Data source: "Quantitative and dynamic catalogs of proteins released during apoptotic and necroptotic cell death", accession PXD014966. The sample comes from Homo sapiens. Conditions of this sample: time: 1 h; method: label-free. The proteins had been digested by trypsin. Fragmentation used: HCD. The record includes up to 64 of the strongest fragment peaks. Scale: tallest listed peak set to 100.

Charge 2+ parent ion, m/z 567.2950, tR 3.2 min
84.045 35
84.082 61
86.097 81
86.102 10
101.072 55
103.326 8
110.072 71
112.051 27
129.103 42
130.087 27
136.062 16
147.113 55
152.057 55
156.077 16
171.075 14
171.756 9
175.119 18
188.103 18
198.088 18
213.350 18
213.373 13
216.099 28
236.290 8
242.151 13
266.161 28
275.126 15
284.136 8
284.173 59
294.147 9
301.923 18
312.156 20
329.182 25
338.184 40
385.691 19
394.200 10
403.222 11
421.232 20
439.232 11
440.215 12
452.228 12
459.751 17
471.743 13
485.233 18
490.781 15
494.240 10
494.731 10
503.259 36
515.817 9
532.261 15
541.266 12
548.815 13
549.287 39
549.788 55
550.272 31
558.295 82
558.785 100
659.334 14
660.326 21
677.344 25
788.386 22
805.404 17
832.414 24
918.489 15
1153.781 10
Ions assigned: 147.113 -> y1 +K, 284.173 -> y2 +H, 421.232 -> y3 +H, 549.287 -> y4 +Q, 677.344 -> y5 +Q, 805.404 -> y6 +Q, 918.489 -> y7 +L, 459.751 -> y7++, 503.259 -> y8++ +S, 216.099 -> b2 +QS, 329.182 -> b3 +L, 494.240 -> b8++, 129.103 -> y1-H2O, 130.087 -> y1-NH3, 266.161 -> y2-H2O, 403.222 -> y3-H2O, 532.261 -> y4-NH3, 660.326 -> y5-NH3, 788.386 -> y6-NH3, 198.088 -> b2-H2O, 312.156 -> b3-NH3, 439.232 -> b4-H2O, 440.215 -> b4-NH3, 832.414 -> b7-H2O, 485.233 -> b8-H2O++, 101.072 -> a1, 188.103 -> a2, 558.295 -> precursor-H2O++, 558.785 -> precursor-NH3++, 242.151 -> internal LQ, 275.126 -> internal HH, 84.045 -> immonium Q-NH3, 84.082 -> immonium K-NH3, 86.097 -> immonium L/I, 110.072 -> immonium H
Best match: QSLQQQHHK
Certainty: 0.99
Mods: none; Formula: C47H76N18O15; Calculated mass: 1132.5738 Da; Intensity explained: 69%; Bond coverage: 8 of 8; Organism: Homo sapiens; Neutral mass: 1132.575 Da